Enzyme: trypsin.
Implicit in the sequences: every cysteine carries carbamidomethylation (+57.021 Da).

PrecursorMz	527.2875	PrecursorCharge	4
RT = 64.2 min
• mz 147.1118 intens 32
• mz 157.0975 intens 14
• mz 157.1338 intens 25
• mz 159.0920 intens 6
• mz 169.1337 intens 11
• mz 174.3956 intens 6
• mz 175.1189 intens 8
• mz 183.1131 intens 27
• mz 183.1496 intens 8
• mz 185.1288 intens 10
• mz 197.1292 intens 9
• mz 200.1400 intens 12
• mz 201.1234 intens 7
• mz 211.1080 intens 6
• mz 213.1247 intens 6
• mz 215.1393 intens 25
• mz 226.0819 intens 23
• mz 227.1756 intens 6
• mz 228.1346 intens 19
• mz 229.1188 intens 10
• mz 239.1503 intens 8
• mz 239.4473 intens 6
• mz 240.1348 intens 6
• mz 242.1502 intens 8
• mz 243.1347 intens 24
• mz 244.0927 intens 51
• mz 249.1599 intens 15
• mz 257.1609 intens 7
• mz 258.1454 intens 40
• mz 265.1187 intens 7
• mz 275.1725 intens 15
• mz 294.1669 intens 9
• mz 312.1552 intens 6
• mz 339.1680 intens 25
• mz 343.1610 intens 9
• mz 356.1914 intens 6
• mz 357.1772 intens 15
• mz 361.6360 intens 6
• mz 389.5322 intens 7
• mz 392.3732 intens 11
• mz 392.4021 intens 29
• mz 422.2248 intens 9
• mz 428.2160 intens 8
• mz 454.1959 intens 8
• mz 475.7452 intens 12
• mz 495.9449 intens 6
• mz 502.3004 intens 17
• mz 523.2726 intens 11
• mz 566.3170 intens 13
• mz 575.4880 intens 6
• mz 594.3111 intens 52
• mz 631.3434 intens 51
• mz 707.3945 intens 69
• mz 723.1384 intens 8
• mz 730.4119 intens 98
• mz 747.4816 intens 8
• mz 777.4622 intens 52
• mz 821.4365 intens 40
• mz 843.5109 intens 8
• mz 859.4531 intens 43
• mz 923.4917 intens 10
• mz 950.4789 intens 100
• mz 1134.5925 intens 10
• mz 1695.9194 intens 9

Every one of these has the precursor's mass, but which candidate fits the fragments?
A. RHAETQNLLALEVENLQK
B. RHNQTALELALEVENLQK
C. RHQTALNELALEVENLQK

The answer is C. Matching the b and y ions to the spectrum gives 10 for A, 11 for B and 15 for C.

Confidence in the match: very strong, 99%
Assigned peaks: 147.11 (y1), 157.13 (int AL-CO), 185.13 (int AL), 200.14 (int LN-CO), 201.12 (int EV-CO), 211.11 (int EV-H2O), 215.14 (int EL-CO), 226.08 (int NE-H2O), 228.13 (int LN), 229.12 (int EV), 242.15 (int LQ), 243.13 (int EL), 244.09 (int NE), 257.16 (y2-H2O), 258.15 (y2-NH3), 275.17 (y2), 294.17 (b2), 339.17 (int LNE-H2O), 343.16 (int VEN), 356.19 (int NLQ), 357.18 (int LNE), 422.22 (b3), 428.22 (int ALNE), 475.75 (b8^2), 502.30 (y4), 523.27 (b4), 566.32 (a5), 594.31 (b5), 631.34 (y5), 707.39 (b6), 730.41 (y6), 821.44 (b7), 859.45 (y7), 950.48 (b8), 1134.59 (b10)